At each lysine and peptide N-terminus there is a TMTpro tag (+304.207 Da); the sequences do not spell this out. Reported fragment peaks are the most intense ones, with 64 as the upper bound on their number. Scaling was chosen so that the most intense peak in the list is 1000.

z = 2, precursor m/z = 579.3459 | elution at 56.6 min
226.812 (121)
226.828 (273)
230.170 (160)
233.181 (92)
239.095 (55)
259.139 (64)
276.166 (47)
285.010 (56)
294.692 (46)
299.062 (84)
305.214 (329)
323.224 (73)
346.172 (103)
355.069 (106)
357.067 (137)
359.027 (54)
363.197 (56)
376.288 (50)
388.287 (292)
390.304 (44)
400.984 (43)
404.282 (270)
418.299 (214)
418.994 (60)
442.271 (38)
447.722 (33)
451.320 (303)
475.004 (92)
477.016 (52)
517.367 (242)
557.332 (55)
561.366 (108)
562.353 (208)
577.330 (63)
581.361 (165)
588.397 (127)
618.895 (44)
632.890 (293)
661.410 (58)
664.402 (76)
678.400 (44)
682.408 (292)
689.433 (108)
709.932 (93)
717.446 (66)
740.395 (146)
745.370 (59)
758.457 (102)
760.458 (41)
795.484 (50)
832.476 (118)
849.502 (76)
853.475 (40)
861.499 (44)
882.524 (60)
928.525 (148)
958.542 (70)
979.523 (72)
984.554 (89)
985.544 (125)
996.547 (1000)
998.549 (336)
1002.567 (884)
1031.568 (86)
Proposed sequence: LYTISTR, near certain
Formula: C46[13C]7H89N11[15N]2O15; Mass error: -0.4 ppm; Matched intensity: 19%; Bond coverage: 5 of 6; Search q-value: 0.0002; Protein match: Putative adenylate cyclase (cyaA10, Q6MJU7); Position in protein: 200-206; Measured neutral mass: 1156.677 Da
Labelled peaks: y2 = 276.17; y3 = 363.20; y5 = 577.33; y6 = 740.40; b1 = 418.30; b2 = 581.36; b3 = 682.41; b5 = 882.52; y2-NH3 = 259.14; y3-NH3 = 346.17; b3-H2O = 664.40; a1 = 390.30; tag ion = 305.21

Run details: The biological source of the sample is Bdellovibrio bacteriovorus HD100. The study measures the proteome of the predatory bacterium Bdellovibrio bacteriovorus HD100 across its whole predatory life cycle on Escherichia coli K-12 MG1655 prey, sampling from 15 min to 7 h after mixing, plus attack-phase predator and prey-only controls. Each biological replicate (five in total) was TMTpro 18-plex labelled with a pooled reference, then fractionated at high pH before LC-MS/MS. Experimental condition: strain: HD100 and K-12 MG1655; material: cell pellet; genotype: wild type; medium: Ca/HEPES buffer. The proteins underwent trypsin digestion. The instrument used was Orbitrap Fusion Lumos.